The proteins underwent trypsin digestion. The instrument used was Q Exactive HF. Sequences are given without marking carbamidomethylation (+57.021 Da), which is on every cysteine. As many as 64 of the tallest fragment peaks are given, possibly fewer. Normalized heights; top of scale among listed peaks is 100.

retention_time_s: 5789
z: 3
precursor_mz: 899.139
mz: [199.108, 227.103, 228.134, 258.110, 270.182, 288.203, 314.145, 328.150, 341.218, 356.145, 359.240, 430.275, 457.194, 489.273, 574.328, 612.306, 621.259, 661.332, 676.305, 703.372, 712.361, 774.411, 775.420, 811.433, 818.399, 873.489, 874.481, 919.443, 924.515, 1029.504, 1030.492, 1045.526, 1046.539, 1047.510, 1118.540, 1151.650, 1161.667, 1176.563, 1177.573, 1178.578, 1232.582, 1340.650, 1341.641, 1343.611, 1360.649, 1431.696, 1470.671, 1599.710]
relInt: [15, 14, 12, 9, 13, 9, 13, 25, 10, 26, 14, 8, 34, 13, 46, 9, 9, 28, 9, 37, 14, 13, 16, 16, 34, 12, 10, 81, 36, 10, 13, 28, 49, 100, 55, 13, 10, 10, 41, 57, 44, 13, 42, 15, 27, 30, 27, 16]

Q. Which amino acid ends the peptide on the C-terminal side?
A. R (arginine).

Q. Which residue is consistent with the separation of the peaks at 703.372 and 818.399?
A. Measured gap 115.027 versus residue mass 115.027: a match to aspartate (D).

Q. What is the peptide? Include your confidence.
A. VAVEQGGAVLLGGLAQNAQTDEGSAAIR 99%

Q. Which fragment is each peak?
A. 288.20 = y2; 359.24 = y3; 430.28 = y4; 574.33 = y6; 703.37 = y7; 818.40 = y8; 919.44 = y9; 1047.51 = y10; 1118.54 = y11; 1232.58 = y12; 1360.65 = y13; 1431.70 = y14; 270.18 = b3; 712.36 = b8; 811.43 = b9; 924.52 = b10; 1151.65 = b13; 1029.50 = y10-H2O; 1030.49 = y10-NH3; 1343.61 = y13-NH3; 228.13 = int. GAV; 258.11 = int. EQ; 314.15 = int. AQN; 341.22 = int. GAVL
Another precursor seems to contribute: TPEEYMGDVIGDLNSR, charge 2, m/z 898.41; its peaks: 199.11 = b2; 328.15 = b3; 457.19 = b4; 774.41 = y7; 1045.53 = y10; 1176.56 = y11